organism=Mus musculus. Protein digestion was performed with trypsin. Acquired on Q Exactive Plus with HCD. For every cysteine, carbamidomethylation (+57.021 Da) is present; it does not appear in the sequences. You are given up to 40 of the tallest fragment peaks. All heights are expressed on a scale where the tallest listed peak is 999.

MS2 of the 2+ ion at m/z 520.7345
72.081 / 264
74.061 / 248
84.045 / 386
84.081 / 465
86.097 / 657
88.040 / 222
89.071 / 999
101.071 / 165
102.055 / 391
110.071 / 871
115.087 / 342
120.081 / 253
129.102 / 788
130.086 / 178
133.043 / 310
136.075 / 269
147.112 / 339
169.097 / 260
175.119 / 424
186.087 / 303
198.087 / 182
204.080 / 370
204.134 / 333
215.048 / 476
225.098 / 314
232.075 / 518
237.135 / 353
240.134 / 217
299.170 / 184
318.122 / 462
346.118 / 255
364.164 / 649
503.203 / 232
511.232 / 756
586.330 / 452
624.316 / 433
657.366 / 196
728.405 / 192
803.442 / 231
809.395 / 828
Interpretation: ACGQIFCGK (0.99)
Chemical formula: C43H69N13O13S2
Calculated mass: 1039.4579 Da
Error: -3.3 ppm
Share of listed intensity explained: 50%
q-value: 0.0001
Observed mass: 1039.454 Da
Assigned peaks:
mz,ion
147.112,y1 +K
204.134,y2 +G
364.164,y3 +C
511.232,y4 +F
624.316,y5 +I
809.395,y7 +GQ
232.075,b2 +AC
129.102,y1-H2O
130.086,y1-NH3
204.080,a2
299.170,internal GQI
346.118,internal CGQ
84.045,imm. Q-NH3
84.081,imm. K-NH3
86.097,imm. L/I
101.071,imm. Q
120.081,imm. F
133.043,imm. C(cam)